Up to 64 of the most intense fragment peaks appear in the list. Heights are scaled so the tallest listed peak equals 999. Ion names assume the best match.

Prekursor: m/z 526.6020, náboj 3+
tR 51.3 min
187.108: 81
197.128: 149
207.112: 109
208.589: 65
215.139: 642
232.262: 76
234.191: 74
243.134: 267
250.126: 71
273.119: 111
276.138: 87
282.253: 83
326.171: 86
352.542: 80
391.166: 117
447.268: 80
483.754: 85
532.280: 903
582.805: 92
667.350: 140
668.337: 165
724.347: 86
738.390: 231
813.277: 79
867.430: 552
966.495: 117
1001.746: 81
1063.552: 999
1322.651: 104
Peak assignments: 197.128 int. PV | 215.139 a2+ | 243.134 b2+ | 273.119 int. NGT | 326.171 int. PVE | 483.754 y8++ | 532.280 y9++ | 582.805 y10++ | 667.350 y5+ | 668.337 y12++ | 724.347 y13-NH3++ | 738.390 y6+ | 867.430 y7+ | 966.495 y8+ | 1063.552 y9+
ID: LENGTPVEASKNYR (prob. 0.99)
Modifications: none
Formula: C67H108N20O24
Calculated mass: 1576.7845 Da
Bonds covered: 7 of 13
Protein: Sulfur oxidation protein SoxB (soxB, Q8KDM5)
Neutral mass: 1576.784 Da
Order not fixed by the main ion series: L1-E2, N3-G4, S10-R14

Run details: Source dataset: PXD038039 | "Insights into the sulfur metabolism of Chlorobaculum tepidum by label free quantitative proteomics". The specimen is from Chlorobaculum tepidum TLS. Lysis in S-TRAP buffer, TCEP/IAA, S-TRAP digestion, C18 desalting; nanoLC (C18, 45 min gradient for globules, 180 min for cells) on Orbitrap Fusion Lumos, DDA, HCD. Conditions of this sample: material: whole cell lysate; time: 40 hours post incubation. Proteolysis was carried out with trypsin. Fragmentation technique: HCD.